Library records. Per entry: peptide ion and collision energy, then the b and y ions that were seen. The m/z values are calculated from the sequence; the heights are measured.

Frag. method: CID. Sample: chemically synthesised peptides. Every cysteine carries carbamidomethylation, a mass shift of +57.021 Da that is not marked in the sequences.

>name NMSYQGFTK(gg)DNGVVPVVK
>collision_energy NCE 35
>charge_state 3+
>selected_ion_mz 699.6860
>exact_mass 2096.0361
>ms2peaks
peak 246.181 I=16 [y2]
peak 271.189 I=1 [y5^2]
peak 333.123 I=4 [b3]
peak 345.250 I=1 [y3]
peak 406.255 I=3 [y8^2]
peak 442.302 I=36 [y4]
peak 463.769 I=2 [y9^2]
peak 496.186 I=3 [b4]
peak 541.371 I=31 [y5]
peak 584.838 I=26 [y10^2]
peak 586.264 I=12 [b9^2]
peak 624.245 I=15 [b5]
peak 635.362 I=28 [y11^2]
peak 640.439 I=16 [y6]
peak 643.777 I=11 [b10^2]
peak 681.266 I=43 [b6]
peak 708.896 I=4 [y12^2]
peak 729.309 I=8 [b12^2]
peak 737.407 I=23 [y13^2]
peak 778.844 I=8 [b13^2]
peak 801.436 I=21 [y14^2]
peak 811.504 I=23 [y8]
peak 828.334 I=19 [b7]
peak 876.904 I=3 [b15^2]
peak 882.968 I=31 [y15^2]
peak 926.531 I=100 [y9]
peak 929.382 I=7 [b8]
peak 975.973 I=5 [b17^2]
peak 992.004 I=6 [y17^2]
peak 1168.668 I=1 [y10]
peak 1171.520 I=2 [b9]
peak 1269.716 I=2 [y11]
peak 1286.547 I=1 [b10]

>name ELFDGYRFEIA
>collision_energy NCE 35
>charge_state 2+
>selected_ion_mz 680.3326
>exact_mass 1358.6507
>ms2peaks
peak 203.139 I=3 [y2]
peak 243.134 I=3 [b2]
peak 390.202 I=3 [b3]
peak 399.711 I=1 [y6^2]
peak 441.211 I=2 [b7^2]
peak 479.250 I=3 [y4]
peak 505.229 I=3 [b4]
peak 514.745 I=4 [b8^2]
peak 559.269 I=7 [y9^2]
peak 562.251 I=5 [b5]
peak 579.267 I=28 [b9^2]
peak 615.811 I=2 [y10^2]
peak 635.809 I=100 [b10^2]
peak 725.314 I=4 [b6]
peak 798.414 I=4 [y6]
peak 855.436 I=7 [y7]
peak 881.415 I=7 [b7]
peak 970.463 I=9 [y8]
peak 1028.484 I=4 [b8]
peak 1117.531 I=7 [y9]
peak 1157.526 I=23 [b9]

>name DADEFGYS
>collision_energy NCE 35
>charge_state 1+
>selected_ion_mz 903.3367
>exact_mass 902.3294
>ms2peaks
peak 431.141 I=1 [b4]
peak 473.203 I=7 [y4]
peak 578.209 I=11 [b5]
peak 635.231 I=11 [b6]
peak 717.273 I=1 [y6]
peak 798.294 I=100 [b7]

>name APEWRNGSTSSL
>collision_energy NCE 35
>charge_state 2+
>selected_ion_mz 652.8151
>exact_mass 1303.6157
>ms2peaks
peak 219.134 I=12 [y2]
peak 298.140 I=9 [b3]
peak 306.166 I=6 [y3]
peak 406.196 I=2 [b7^2]
peak 407.214 I=7 [y4]
peak 411.209 I=2 [y8^2]
peak 449.712 I=5 [b8^2]
peak 484.219 I=10 [b4]
peak 494.246 I=6 [y5]
peak 500.236 I=11 [b9^2]
peak 504.249 I=12 [y9^2]
peak 543.752 I=16 [b10^2]
peak 551.267 I=11 [y6]
peak 568.770 I=48 [y10^2]
peak 587.268 I=77 [b11^2]
peak 617.297 I=100 [y11^2]
peak 640.320 I=21 [b5]
peak 665.310 I=2 [y7]
peak 754.363 I=14 [b6]
peak 811.385 I=14 [b7]
peak 821.411 I=23 [y8]
peak 898.417 I=25 [b8]
peak 999.464 I=20 [b9]
peak 1007.490 I=32 [y9]
peak 1086.496 I=17 [b10]
peak 1136.533 I=19 [y10]
peak 1173.528 I=2 [b11]

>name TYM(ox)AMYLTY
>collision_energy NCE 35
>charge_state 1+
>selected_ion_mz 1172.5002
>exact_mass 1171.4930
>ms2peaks
peak 412.154 I=1 [b3]
peak 483.191 I=3 [b4]
peak 559.276 I=2 [y4]
peak 614.231 I=15 [b5]
peak 690.317 I=1 [y5]
peak 761.354 I=4 [y6]
peak 777.295 I=48 [b6]
peak 890.379 I=83 [b7]
peak 908.389 I=6 [y7]
peak 991.426 I=100 [b8]

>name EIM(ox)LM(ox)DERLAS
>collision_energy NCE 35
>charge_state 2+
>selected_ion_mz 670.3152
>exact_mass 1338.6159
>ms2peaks
peak 390.169 I=1 [b3]
peak 446.272 I=3 [y4]
peak 525.733 I=5 [b8^2]
peak 549.252 I=4 [y9^2]
peak 575.315 I=2 [y5]
peak 582.275 I=36 [b9^2]
peak 617.794 I=100 [b10^2]
peak 650.289 I=2 [b5]
peak 690.342 I=4 [y6]
peak 837.377 I=3 [y7]
peak 894.358 I=2 [b7]
peak 950.461 I=4 [y8]
peak 1050.459 I=4 [b8]
peak 1097.497 I=2 [y9]
peak 1163.543 I=3 [b9]

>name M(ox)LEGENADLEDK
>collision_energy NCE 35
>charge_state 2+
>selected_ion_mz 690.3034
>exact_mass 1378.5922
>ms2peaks
peak 261.127 I=73 [b2]
peak 262.140 I=12 [y2]
peak 390.169 I=100 [b3]
peak 391.182 I=20 [y3]
peak 447.191 I=26 [b4]
peak 495.722 I=3 [y9^2]
peak 504.266 I=11 [y4]
peak 576.233 I=13 [b5]
peak 616.786 I=4 [y11^2]
peak 619.293 I=31 [y5]
peak 761.313 I=3 [b7]
peak 804.373 I=18 [y7]
peak 876.340 I=3 [b8]
peak 933.416 I=4 [y8]
peak 990.437 I=21 [y9]
peak 1119.480 I=18 [y10]
peak 1233.494 I=9 [b11]

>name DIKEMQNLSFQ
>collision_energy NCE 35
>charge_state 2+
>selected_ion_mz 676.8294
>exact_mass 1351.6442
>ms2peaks
peak 229.118 I=2 [b2]
peak 294.145 I=39 [y2]
peak 357.213 I=4 [b3]
peak 381.177 I=33 [y3]
peak 430.203 I=2 [b7^2]
peak 486.256 I=7 [b4]
peak 486.745 I=2 [b8^2]
peak 494.261 I=14 [y4]
peak 530.261 I=9 [b9^2]
peak 562.774 I=12 [y9^2]
peak 603.795 I=24 [b10^2]
peak 608.304 I=26 [y5]
peak 617.296 I=17 [b5]
peak 619.316 I=11 [y10^2]
peak 736.362 I=15 [y6]
peak 745.355 I=35 [b6]
peak 859.398 I=17 [b7]
peak 867.403 I=7 [y7]
peak 972.482 I=100 [b8]
peak 996.445 I=16 [y8]
peak 1059.514 I=72 [b9]
peak 1124.541 I=7 [y9]
peak 1206.582 I=70 [b10]

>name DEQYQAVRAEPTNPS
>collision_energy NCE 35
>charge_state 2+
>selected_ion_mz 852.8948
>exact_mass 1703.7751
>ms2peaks
peak 317.146 I=2 [y3]
peak 515.246 I=55 [y5]
peak 536.199 I=2 [b4]
peak 644.289 I=6 [y6]
peak 664.257 I=2 [b5]
peak 715.326 I=4 [y7]
peak 730.860 I=2 [y13^2]
peak 735.294 I=4 [b6]
peak 751.847 I=16 [b13^2]
peak 795.381 I=1 [y14^2]
peak 800.374 I=11 [b14^2]
peak 834.363 I=13 [b7]
peak 871.427 I=19 [y8]
peak 970.495 I=4 [y9]
peak 990.464 I=8 [b8]
peak 1041.532 I=5 [y10]
peak 1061.501 I=11 [b9]
peak 1169.591 I=2 [y11]
peak 1190.544 I=100 [b10]
peak 1332.654 I=1 [y12]
peak 1388.644 I=4 [b12]
peak 1502.687 I=26 [b13]

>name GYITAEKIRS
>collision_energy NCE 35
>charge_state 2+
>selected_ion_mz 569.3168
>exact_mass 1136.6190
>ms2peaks
peak 221.092 I=11 [b2]
peak 262.151 I=9 [y2]
peak 316.690 I=2 [y5^2]
peak 334.176 I=8 [b3]
peak 352.208 I=6 [y6^2]
peak 375.235 I=22 [y3]
peak 402.732 I=48 [y7^2]
peak 435.224 I=11 [b4]
peak 459.274 I=45 [y8^2]
peak 503.330 I=32 [y4]
peak 506.261 I=4 [b5]
peak 516.795 I=36 [b9^2]
peak 540.806 I=8 [y9^2]
peak 632.373 I=42 [y5]
peak 635.304 I=6 [b6]
peak 703.410 I=60 [y6]
peak 763.398 I=1 [b7]
peak 804.457 I=100 [y7]
peak 876.483 I=7 [b8]
peak 917.541 I=18 [y8]

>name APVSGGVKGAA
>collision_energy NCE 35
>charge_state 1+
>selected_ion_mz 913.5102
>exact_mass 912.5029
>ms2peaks
peak 346.208 I=12 [y4]
peak 355.198 I=7 [b4]
peak 412.219 I=3 [b5]
peak 469.241 I=3 [b6]
peak 502.298 I=4 [y6]
peak 559.320 I=4 [y7]
peak 568.309 I=36 [b7]
peak 646.352 I=29 [y8]
peak 696.404 I=58 [b8]
peak 745.420 I=11 [y9]
peak 753.425 I=30 [b9]
peak 824.462 I=100 [b10]
peak 842.473 I=8 [y10]

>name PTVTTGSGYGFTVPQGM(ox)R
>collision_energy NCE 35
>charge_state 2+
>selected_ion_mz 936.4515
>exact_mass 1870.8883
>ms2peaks
peak 298.176 I=2 [b3]
peak 379.176 I=2 [y3]
peak 399.224 I=2 [b4]
peak 500.271 I=3 [b5]
peak 557.293 I=2 [b6]
peak 586.282 I=2 [y10^2]
peak 604.287 I=100 [y5]
peak 644.325 I=3 [b7]
peak 658.309 I=2 [y12^2]
peak 686.819 I=2 [y13^2]
peak 701.346 I=2 [b8]
peak 703.356 I=14 [y6]
peak 737.343 I=2 [y14^2]
peak 787.867 I=6 [y15^2]
peak 804.403 I=18 [y7]
peak 837.401 I=9 [y16^2]
peak 864.410 I=8 [b9]
peak 887.925 I=6 [y17^2]
peak 921.431 I=6 [b10]
peak 951.472 I=7 [y8]
peak 1008.493 I=22 [y9]
peak 1068.500 I=8 [b11]
peak 1169.547 I=7 [b12]
peak 1171.556 I=7 [y10]
peak 1228.578 I=13 [y11]
peak 1268.616 I=32 [b13]
peak 1315.610 I=6 [y12]
peak 1372.631 I=9 [y13]
peak 1473.679 I=5 [y14]
peak 1574.727 I=4 [y15]
peak 1697.784 I=1 [b17]